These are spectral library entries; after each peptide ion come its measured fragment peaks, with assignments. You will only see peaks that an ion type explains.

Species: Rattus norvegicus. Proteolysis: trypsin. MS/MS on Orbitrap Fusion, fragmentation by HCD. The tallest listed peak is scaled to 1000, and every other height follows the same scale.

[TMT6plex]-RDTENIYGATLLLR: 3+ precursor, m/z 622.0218
136.076, 532 = immonium Y
158.092, 92 = y1-NH3
175.119, 481 = y1
193.639, 59 = b1^2
199.180, 85 = int(LL-CO)
212.103, 77 = int(GAT-H2O)
221.092, 67 = int(YG)
227.176, 58 = int(LL)
230.114, 115 = int(GAT)
230.170, 461 = whole tag
251.153, 232 = b2^2
271.177, 153 = y2-NH3
288.203, 89 = y2
301.677, 60 = b3^2
343.197, 102 = int(GATL)
366.199, 291 = b4^2
384.261, 80 = y3-NH3
401.288, 115 = y3
414.707, 171 = b5-NH3^2
423.220, 1000 = b5^2
445.261, 90 = y8-NH3^2
479.762, 158 = b6^2
484.272, 120 = b2-NH3
501.300, 61 = b2
514.371, 121 = y4
561.293, 94 = b7^2
585.320, 135 = b3-NH3
589.804, 249 = b8^2
615.419, 151 = y5
625.323, 173 = b9^2
666.842, 205 = b10-H2O^2
675.847, 124 = b10^2
676.348, 126 = b10^2 M+1
686.456, 136 = y6
714.363, 168 = b4-NH3
731.389, 128 = b4
743.478, 783 = y7
817.437, 94 = a5
828.406, 282 = b5-NH3
845.432, 470 = b5
906.541, 590 = y8
930.520, 221 = a6
958.516, 89 = b6
Confidence in the match: 99%

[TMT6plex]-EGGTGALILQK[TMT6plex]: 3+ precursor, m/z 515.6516
230.170, 954 = whole tag
331.218, 93 = a1
358.265, 70 = y1-H2O
359.213, 243 = b1
376.276, 795 = y1
416.234, 108 = b2
473.256, 519 = b3
487.308, 409 = y2-NH3
504.335, 534 = y2
574.304, 72 = b4
617.419, 450 = y3
631.325, 486 = b5
674.367, 324 = a6
702.362, 1000 = b6
730.502, 84 = y4
787.451, 156 = a7
815.446, 609 = b7
928.529, 79 = b8
Confidence in the match: 99%

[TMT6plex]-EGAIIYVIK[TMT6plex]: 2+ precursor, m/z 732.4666
136.076, 29 = immonium Y
230.170, 1000 = whole tag
242.150, 20 = int(GAI)
331.218, 58 = a1
355.234, 17 = int(GAII)
359.213, 80 = b1
359.250, 24 = y1-NH3
376.276, 625 = y1
416.235, 104 = b2
459.277, 124 = a3
471.349, 20 = y2-H2O
487.272, 310 = b3
489.360, 112 = y2
572.361, 96 = a4
588.428, 68 = y3
600.356, 299 = b4
685.444, 29 = a5
713.439, 226 = b5
751.491, 81 = y4
848.507, 39 = a6
864.575, 54 = y5
876.502, 163 = b6
975.569, 68 = b7
Confidence in the match: 99%

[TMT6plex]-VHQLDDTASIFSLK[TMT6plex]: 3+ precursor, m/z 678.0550
120.081, 261 = immonium F
230.170, 911 = whole tag
297.682, 943 = b3^2
301.244, 123 = a1
329.239, 313 = b1
354.224, 268 = b4^2
376.276, 871 = y1
403.225, 117 = b5-NH3^2
411.738, 594 = b5^2
460.739, 157 = b6-NH3^2
466.298, 818 = b2
469.251, 1000 = b6^2
489.360, 526 = y2
510.770, 907 = b7-H2O^2
519.775, 327 = b7^2
546.289, 200 = b8-H2O^2
555.294, 105 = b8^2
576.393, 966 = y3
589.804, 388 = b9-H2O^2
594.357, 486 = b3
707.441, 187 = b4
723.461, 981 = y4
822.468, 198 = b5
836.545, 104 = y5
923.577, 150 = y6
937.495, 254 = b6
1178.601, 218 = b9-H2O
Confidence in the match: 99%